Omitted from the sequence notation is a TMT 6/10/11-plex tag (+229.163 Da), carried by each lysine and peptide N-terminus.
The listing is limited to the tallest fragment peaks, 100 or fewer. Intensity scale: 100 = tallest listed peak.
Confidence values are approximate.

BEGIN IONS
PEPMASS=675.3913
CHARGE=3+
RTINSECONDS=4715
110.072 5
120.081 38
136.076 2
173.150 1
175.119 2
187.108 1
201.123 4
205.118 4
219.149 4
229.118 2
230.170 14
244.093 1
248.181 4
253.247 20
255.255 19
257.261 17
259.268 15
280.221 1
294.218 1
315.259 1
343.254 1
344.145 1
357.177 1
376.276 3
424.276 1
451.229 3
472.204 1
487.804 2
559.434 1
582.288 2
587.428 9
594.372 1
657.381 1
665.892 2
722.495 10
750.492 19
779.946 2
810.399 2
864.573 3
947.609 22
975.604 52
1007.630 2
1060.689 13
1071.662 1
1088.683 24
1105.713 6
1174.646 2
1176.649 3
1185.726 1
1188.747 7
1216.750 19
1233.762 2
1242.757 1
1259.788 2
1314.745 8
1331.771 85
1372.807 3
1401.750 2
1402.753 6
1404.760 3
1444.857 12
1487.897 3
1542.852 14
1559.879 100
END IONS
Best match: KYPQLQDLDLFVS
Match probability: 0.99
Modified residues: only the fixed ones
Elemental formula: C89[13C]8H152N18[15N]2O26
Calculated mass: 2023.1396 Da
Mass error: +6.2 ppm
Matched intensity: 77%
Observed mass: 2023.152 Da
Residues whose order the peaks leave open: L10-F11, V12-S13
Interpreted peaks: 205.118 is y2, 587.428 is b1, 294.218 is b1²⁺, 750.492 is b2, 424.276 is b3²⁺, 975.604 is b4, 1088.683 is b5, 1216.750 is b6, 1331.771 is b7, 1444.857 is b8, 1559.879 is b9, 187.108 is y2-H2O, 1071.662 is b5-NH3, 1314.745 is b7-NH3, 657.381 is b7-H2O²⁺, 1542.852 is b9-NH3, 559.434 is a1, 722.495 is a2, 947.609 is a4, 1060.689 is a5, 1188.747 is a6, 201.123 is internal DL-CO, 229.118 is internal DL, 244.093 is internal QD, 344.145 is internal DLD, 357.177 is internal LQD, 472.204 is internal QDLD, 582.288 is internal PQLQD, 120.081 is F immonium, 136.076 is Y immonium, 230.170 is cleaved tag

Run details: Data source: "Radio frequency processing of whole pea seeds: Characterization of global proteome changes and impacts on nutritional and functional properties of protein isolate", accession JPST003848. Sample origin: Lathyrus oleraceus subsp. oleraceus. Protease for the digest: trypsin. MS/MS acquired on Q Exactive.